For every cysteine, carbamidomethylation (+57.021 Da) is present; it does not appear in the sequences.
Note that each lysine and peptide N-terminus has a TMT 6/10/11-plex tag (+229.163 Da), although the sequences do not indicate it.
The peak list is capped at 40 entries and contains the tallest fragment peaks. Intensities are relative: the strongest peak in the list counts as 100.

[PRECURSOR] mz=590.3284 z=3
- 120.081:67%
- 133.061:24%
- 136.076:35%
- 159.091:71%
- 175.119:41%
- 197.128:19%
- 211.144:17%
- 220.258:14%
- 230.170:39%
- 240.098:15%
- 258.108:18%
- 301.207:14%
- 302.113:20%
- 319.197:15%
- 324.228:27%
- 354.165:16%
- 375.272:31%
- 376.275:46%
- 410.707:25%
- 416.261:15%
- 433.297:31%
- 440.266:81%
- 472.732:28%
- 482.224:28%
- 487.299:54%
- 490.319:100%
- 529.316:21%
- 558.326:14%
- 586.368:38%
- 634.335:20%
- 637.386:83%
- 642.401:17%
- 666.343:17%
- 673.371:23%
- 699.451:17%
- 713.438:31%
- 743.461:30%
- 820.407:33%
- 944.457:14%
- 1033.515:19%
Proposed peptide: DAISGM[Oxidation]VGGVFGGK
ID confidence: secure, 99%
PTMs: oxidation on M6
Molecular formula: C72[13C]8H131N17[15N]2O23S
Calculated monoisotopic mass: 1767.9595 Da
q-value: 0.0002
Measured neutral mass: 1767.963 Da
Explained peaks: {"y1 +K": 376.275, "y2 +G": 433.297, "y3 +G": 490.319, "y4 +F": 637.386, "y4^2": 319.197, "b3 +DAI": 529.316, "b5 +SG": 673.371, "b6 +M[Oxidation]": 820.407, "b9 +VGG": 1033.515, "imm F": 120.081, "cleaved tag": 230.170}

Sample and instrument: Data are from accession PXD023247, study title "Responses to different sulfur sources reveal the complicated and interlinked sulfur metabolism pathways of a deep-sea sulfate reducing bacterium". Taxon: Oceanidesulfovibrio marinus. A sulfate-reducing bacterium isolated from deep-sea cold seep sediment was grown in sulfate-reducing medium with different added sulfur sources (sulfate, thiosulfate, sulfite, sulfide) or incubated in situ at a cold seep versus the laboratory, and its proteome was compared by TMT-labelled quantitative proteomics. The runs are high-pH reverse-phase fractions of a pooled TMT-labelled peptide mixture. Experimental condition: run type: fraction series; strain: CS1; material: cells. Digestion of the proteins employed trypsin. Spectra from Q Exactive Plus, fragmentation method HCD.